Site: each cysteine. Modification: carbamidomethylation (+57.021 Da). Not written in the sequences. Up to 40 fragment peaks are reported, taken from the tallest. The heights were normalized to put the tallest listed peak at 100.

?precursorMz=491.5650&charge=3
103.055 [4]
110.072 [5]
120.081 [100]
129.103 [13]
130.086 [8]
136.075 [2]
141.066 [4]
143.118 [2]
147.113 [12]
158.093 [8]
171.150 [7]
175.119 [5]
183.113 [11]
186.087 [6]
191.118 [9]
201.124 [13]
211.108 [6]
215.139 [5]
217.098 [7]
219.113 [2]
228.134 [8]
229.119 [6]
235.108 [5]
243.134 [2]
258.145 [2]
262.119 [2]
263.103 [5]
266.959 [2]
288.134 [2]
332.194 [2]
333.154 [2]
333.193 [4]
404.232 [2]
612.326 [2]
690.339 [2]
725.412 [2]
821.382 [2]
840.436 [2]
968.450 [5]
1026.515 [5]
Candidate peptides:
* FDLEFMDKDGQK (prob. 99%)
Mods: none
Calculated mass: 1471.6653 Da
Precursor error: +5.3 ppm
Matched intensity: 67%
Bond coverage: 6 of 11
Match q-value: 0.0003
Observed mass: 1471.673 Da
Residues the ladder does not order: F1-D2, L3-E4, D7-D9, G10-Q11
What each peak is:
120.081,F immonium
129.103,y1-H2O
130.086,y1-NH3
147.113,y1
158.093,int(GQ-CO)
186.087,int(GQ)
201.124,int(DL-CO)
215.139,int(LE-CO)
229.119,int(DL)
235.108,a2
243.134,int(LE)
258.145,y2-NH3
263.103,b2
332.194,y3
690.339,y6
821.382,y7
968.450,y8

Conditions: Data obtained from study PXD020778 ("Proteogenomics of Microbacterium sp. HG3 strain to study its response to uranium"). Origin (species): Microbacterium sp. Experimental condition: strain: HG3. Enzyme: trypsin. What were the spectra measured on? Q Exactive HF.